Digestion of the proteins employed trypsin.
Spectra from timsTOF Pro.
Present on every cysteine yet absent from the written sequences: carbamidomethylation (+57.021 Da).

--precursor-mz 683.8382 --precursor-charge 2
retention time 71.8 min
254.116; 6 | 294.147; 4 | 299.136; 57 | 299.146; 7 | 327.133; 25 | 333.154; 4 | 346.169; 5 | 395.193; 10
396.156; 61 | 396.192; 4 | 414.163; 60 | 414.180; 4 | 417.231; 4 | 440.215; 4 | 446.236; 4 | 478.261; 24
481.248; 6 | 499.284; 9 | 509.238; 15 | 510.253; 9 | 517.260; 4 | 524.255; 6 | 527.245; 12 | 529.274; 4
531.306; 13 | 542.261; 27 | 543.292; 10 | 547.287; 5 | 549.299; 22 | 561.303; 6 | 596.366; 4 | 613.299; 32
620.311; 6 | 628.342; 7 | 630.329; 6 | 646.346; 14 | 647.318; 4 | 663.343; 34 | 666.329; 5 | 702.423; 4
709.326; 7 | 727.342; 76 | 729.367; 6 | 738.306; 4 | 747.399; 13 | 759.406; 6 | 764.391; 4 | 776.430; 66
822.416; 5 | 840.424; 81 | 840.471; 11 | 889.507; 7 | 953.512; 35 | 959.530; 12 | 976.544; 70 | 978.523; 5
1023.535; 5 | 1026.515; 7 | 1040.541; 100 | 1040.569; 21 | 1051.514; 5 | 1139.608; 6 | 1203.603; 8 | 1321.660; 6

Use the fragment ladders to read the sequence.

For precursor m/z 683.8382 and charge 2+: neutral mass 1365.662 Da.

y ions read from the C-terminal end; the starting point is water plus a proton (19.018):
y2 294.147: +275.129 = a gap consistent with F + Q, or K + M(+15.99)
y3 395.193: +101.046 = T
y4 542.261: +147.068 = F
y5 613.299: +71.038 = A
y6 727.342: +114.043 = N
y7 840.424: +113.082 = L/I
y8 953.512: +113.088 = L/I
y9 1040.541: +87.029 = S
y10 1203.603: +163.062 = Y
From the final y ion to the full peptide (MH+): 163.07 = Y

b ladder from the N-terminus, baseline proton = 1.007:
b2 327.133: +326.126 = a mass that would fit Y + Y
b3 414.163: +87.030 = S
b4 527.245: +113.082 = L/I

These steps get as far as YYSLLNAFT{275.129}, leaving the gaps open. I and L are not distinguished.

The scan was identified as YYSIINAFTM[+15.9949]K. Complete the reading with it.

275.129 = M[+15.9949]K (calculated 275.130)
Calculated mass 1365.664 Da; observed 1365.662 Da.

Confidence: 99%
Assigned peaks: 294.147 y_2; 299.136 a_2; 327.133 b_2; 333.154 int(NAF); 395.193 y_3; 396.156 b_3-H2O; 414.163 b_3; 446.236 int(INAF); 478.261 y_4-CH4SO; 509.238 b_4-H2O; 524.255 y_4-H2O; 527.245 b_4; 542.261 y_4; 549.299 y_5-CH4SO; 613.299 y_5; 663.343 y_6-CH4SO; 709.326 y_6-H2O; 727.342 y_6; 776.430 y_7-CH4SO; 822.416 y_7-H2O; 840.424 y_7; 889.507 y_8-CH4SO; 953.512 y_8; 976.544 y_9-CH4SO; 1040.541 y_9; 1139.608 y_10-CH4SO; 1203.603 y_10